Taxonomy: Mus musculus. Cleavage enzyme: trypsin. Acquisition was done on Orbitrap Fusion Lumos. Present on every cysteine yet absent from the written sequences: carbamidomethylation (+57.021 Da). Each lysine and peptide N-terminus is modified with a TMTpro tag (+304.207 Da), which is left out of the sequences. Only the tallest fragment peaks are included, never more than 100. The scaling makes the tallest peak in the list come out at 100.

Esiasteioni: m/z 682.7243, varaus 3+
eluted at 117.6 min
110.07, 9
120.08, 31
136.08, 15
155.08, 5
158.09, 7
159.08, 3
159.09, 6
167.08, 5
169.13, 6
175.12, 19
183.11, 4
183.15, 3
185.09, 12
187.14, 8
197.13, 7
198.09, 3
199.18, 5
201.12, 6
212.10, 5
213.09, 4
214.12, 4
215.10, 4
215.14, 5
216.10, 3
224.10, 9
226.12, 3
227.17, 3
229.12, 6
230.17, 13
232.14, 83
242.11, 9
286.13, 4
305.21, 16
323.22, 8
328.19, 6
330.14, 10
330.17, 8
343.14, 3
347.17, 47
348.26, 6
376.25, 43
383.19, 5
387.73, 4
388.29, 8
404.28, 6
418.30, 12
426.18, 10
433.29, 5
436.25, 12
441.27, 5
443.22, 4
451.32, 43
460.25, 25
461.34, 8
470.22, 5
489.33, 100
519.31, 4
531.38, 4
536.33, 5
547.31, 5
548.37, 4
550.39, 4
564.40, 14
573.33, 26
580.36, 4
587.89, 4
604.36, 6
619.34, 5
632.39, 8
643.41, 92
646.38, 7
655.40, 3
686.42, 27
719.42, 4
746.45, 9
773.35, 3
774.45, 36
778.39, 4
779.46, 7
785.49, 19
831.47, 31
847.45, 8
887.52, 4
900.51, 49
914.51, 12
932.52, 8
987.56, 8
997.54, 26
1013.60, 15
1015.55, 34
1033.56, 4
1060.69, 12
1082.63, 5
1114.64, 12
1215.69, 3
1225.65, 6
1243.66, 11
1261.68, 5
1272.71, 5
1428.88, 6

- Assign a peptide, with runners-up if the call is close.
  #1 ALPGMGTTIDVILIN(+0.98)GR | confident

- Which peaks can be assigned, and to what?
  175.12 [y1]; 232.14 [y2]; 347.17 [y3]; 460.25 [y4]; 573.33 [y5]; 686.42 [y6]; 785.49 [y7]; 900.51 [y8]; 1013.60 [y9]; 1114.64 [y10]; 1215.69 [y11]; 1272.71 [y12]; 376.25 [b1]; 489.33 [b2]; 643.41 [b4]; 774.45 [b5]; 831.47 [b6]; 932.52 [b7]; 1033.56 [b8]; 1261.68 [b10]; 158.09 [y1-17]; 330.14 [y3-17]; 443.22 [y4-17]; 914.51 [b7-18]; 1015.55 [b8-18]; 1243.66 [b10-18]; 348.26 [a1]; 461.34 [a2]; 746.45 [a5]; 155.08 [internal-PG]; 159.08 [internal-GT]; 187.14 [internal-TI-28]; 197.13 [internal-TI-18]; 199.18 [internal-IL-28]; 201.12 [internal-ID-28]; 215.10 [internal-DV]; 215.14 [internal-TI]; 227.17 [internal-IL]; 229.12 [internal-ID]; 328.19 [internal-IDV]; 330.17 [internal-TID]; 343.14 [internal-PGMG]; 441.27 [internal-IDVI]; 305.21 [tag ion]

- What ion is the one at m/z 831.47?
  The peak at m/z 831.47 comes from b6, that is, the first 6 residues (ALPGMG), charge 1+.

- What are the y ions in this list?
  y1, y2, y3, y4, y5, y6, y7, y8, y9, y10, y11 and y12.

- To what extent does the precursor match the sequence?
  A theoretical m/z of 682.7245 puts the error at -0.2 ppm.